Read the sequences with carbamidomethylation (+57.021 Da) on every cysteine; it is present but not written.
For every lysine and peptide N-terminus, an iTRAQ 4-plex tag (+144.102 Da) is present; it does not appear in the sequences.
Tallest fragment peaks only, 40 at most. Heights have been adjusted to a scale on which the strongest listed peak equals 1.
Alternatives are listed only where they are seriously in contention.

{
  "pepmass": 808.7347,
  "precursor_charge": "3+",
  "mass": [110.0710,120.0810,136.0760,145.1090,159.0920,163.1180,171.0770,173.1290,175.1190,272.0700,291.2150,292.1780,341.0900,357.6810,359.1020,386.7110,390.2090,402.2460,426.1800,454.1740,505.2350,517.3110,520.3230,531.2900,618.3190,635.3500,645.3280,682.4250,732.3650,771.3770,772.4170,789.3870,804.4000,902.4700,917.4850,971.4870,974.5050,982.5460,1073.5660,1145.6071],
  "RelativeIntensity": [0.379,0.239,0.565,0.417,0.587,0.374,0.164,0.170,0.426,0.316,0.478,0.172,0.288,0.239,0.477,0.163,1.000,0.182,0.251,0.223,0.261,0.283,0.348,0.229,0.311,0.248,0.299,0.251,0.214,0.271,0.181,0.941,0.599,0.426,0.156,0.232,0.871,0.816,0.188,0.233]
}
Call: VASENSGLSTCTVGLWIDAGSR
ID confidence: 99%
Modifications: only the fixed ones; Formula: C99[13C]3H166N29[15N]O36S; Calculated mass: 2423.1873 Da; Species: Mus musculus; Observed mass: 2423.182 Da; Order not shown by the fragments: V1-S3, S9-T12, A19-S21
Peak annotations:
- 145.1090: intact tag
- 159.0920: immonium W
- 175.1190: y1
- 390.2090: y4
- 402.2460: b3
- 505.2350: y5
- 531.2900: b4
- 618.3190: y6
- 645.3280: b5
- 732.3650: b6
- 771.3770: b7-H2O
- 789.3870: b7
- 804.4000: y7
- 902.4700: b8
- 917.4850: y8
- 971.4870: b9-H2O
- 974.5050: y9
- 1073.5660: y10

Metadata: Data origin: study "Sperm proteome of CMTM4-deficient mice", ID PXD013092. The sample material stems from Mus musculus. The sample: material: sperm; itraq mix: Cmtm4 knockout and wild type. Digestion protease: trypsin. Instrument | Q Exactive.